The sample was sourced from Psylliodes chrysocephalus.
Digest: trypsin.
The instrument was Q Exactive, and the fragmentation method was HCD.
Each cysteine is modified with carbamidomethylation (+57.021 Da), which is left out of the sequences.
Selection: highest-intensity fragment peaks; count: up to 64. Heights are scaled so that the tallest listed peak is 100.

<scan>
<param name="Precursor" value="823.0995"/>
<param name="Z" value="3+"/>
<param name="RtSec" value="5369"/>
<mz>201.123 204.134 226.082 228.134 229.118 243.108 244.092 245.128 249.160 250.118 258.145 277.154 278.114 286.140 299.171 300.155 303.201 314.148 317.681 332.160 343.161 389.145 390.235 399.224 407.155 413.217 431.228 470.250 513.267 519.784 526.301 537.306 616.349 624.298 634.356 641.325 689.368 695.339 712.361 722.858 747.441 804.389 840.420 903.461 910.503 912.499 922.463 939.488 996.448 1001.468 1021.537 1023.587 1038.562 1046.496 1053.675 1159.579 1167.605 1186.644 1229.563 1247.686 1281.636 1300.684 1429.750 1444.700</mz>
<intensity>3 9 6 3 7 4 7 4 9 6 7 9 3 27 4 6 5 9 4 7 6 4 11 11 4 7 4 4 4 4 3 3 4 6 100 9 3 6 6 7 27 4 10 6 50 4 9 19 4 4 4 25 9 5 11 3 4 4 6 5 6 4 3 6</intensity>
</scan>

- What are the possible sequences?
  N[Deamidated]GILNQAQVVENYLYIPFSVGK - highly likely

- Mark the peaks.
  634.356 (y6) | 910.503 (y8) | 286.140 (b3) | 747.441 (y7) | 1023.587 (y9) | 939.488 (b9) | 390.235 (y4) | 399.224 (b4) | 840.420 (b8) | 204.134 (y2) | 922.463 (b9-NH3) | 249.160 (int YL-CO) | 277.154 (int YL) | 641.325 (b6) | 1038.562 (b10) | 314.148 (int NQA) | 244.092 (int EN) | 229.118 (int VE) | 258.145 (a3) | 332.160 (int PFS) | 712.361 (b7) | 1281.636 (b12) | 343.161 (int VEN) | 624.298 (b6-NH3) | 226.082 (int EN-H2O) | 250.118 (int NY-CO) | 695.339 (b7-NH3) | 1444.700 (b13) | 303.201 (y3) | 389.145 (int ENY-H2O) | 616.349 (y6-H2O) | 1186.644 (y10) | 1167.605 (b11) | 317.681 (y6++) | 245.128 (int PF) | 513.267 (b5) | 1300.684 (y11) | 1021.537 (b10-NH3) | 407.155 (int ENY) | 431.228 (int PFSV) | 243.108 (int NQ) | 299.171 (int AQV) | 201.123 (int VE-CO) | 278.114 (int NY) | 228.134 (int LN) | 537.306 (y5)

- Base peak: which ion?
  Assignment for m/z 634.356: y6, i.e. the last 6 residues (PFSVGK), charge 1+.

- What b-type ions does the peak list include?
  b3, b4, b5, b6, b7, b8, b9, b10, b11, b12 and b13.

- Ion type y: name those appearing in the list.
  y2, y3, y4, y5, y6, y7, y8, y9, y10 and y11.

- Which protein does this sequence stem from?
  Apolipophorin (PSYICH_LOCUS3168, A0A9P0CET2), residues 225 to 246.